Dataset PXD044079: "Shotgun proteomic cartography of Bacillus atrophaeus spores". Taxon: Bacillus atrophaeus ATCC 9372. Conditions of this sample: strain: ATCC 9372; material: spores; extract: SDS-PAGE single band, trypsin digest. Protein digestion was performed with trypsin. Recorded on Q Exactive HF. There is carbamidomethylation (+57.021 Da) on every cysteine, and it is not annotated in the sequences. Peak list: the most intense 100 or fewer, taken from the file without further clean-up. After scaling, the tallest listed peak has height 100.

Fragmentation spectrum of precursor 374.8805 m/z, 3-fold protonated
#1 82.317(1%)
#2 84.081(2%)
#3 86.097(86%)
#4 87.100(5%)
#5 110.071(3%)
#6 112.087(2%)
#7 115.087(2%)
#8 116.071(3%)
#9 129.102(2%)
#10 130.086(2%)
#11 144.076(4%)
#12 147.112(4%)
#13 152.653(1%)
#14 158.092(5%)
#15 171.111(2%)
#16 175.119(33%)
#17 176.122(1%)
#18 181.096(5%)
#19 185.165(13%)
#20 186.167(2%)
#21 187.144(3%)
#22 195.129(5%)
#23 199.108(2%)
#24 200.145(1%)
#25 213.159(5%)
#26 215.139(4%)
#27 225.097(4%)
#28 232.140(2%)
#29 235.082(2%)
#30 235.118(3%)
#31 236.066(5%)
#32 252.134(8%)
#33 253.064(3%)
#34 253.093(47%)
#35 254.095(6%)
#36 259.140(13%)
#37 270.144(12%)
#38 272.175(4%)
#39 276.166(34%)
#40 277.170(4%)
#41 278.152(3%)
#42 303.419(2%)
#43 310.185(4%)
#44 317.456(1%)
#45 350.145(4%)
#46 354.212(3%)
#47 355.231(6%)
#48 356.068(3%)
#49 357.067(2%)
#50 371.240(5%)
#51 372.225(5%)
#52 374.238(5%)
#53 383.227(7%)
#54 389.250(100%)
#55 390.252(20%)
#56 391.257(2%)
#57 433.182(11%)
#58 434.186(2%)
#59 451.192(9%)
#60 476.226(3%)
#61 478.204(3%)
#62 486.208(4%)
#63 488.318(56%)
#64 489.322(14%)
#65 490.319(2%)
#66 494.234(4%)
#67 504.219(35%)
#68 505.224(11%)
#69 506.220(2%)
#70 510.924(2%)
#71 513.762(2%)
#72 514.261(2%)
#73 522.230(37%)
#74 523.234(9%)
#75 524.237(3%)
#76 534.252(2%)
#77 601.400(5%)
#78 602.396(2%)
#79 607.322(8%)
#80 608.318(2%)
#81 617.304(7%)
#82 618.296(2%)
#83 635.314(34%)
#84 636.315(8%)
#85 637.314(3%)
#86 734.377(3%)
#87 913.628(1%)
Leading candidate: DHPTALVLTR
Conf.: 0.99
Formula: C49H83N15O15 | Explained intensity: 88% | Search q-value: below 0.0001 | Precursor neutral mass: 1121.620 Da
Peaks accounted for: imm(L/I) = 86.10, imm(L/I) iso1 = 87.10, imm(H) = 110.07, imm(R-NH3) = 112.09, y1-NH3 = 158.09, int. PT-CO = 171.11, y1 = 175.12, y1 iso1 = 176.12, int. PT-H2O = 181.10, int. LV-CO = 185.17, int. LV-CO iso1 = 186.17, int. LT-CO = 187.14, y3^2 = 195.13, int. PT = 199.11, int. LV = 213.16, int. LT = 215.14, a2 = 225.10, b2-H2O = 235.08, int. HP = 235.12, int. PTA-H2O = 252.13, b2 = 253.09, b2 iso1 = 254.10, y2-NH3 = 259.14, int. PTA = 270.14, y2 = 276.17, y2 iso1 = 277.17, b3 = 350.15, y3-H2O = 371.24, y3-NH3 = 372.23, int. PTAL = 383.23, y3 = 389.25, y3 iso1 = 390.25, y3 iso2 = 391.26, b4-H2O = 433.18, b4-H2O iso1 = 434.19, b4 = 451.19, y4 = 488.32, y4 iso1 = 489.32, a5 = 494.23, b5-H2O = 504.22, b5-H2O iso1 = 505.22, b5 = 522.23, b5 iso1 = 523.23, b5 iso2 = 524.24, y5 = 601.40, a6 = 607.32, b6-H2O = 617.30, b6 = 635.31, b6 iso1 = 636.32, b6 iso2 = 637.31, b7 = 734.38